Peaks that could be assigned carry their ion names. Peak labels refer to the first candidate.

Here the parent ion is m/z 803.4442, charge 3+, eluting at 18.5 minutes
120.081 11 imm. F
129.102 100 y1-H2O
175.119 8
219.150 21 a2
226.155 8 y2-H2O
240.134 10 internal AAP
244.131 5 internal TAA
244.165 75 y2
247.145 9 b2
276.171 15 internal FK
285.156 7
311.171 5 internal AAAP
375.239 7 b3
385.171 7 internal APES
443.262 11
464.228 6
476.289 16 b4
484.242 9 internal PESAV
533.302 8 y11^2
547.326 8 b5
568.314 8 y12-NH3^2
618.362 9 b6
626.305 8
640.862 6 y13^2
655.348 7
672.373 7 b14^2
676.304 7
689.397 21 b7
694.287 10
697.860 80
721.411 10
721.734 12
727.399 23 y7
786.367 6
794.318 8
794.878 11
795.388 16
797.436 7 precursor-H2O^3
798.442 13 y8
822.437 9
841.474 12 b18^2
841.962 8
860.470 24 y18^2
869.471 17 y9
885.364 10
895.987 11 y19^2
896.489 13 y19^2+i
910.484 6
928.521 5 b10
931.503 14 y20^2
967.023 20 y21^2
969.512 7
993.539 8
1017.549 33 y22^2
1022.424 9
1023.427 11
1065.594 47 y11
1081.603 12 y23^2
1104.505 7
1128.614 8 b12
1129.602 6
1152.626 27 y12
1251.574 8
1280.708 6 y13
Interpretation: VFKTAAAPAAAEKSPVAAPESAVPK [firm]
PTMs: none
Precursor mass error: -0.1 ppm
Backbone bonds with an ion: 14 of 24
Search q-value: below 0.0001
Source protein: Uncharacterized protein (Amuc_0126, B2ULS6)
Location: 216-240
Organism: Akkermansia muciniphila
Neutral mass: 2407.311 Da
Another precursor seems to contribute: GNLAFNADKPDGTMR, 2+, precursor 803.89. Ions: 175.119 -> y1 | 285.156 -> b3 | 464.228 -> y4 | 1104.505 -> y10 | 1251.574 -> y11

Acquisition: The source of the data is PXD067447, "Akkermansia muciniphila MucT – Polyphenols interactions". Sampled organism(s): Akkermansia muciniphila ATCC BAA-835. Conditions of this sample: strain: MucT (ATCC BAA-835); material: cells; medium: basal medium; treatment: vehicle control; time: 21 h. The proteins were cleaved with trypsin. Instrument: Orbitrap Exploris 480 (fragmentation by HCD).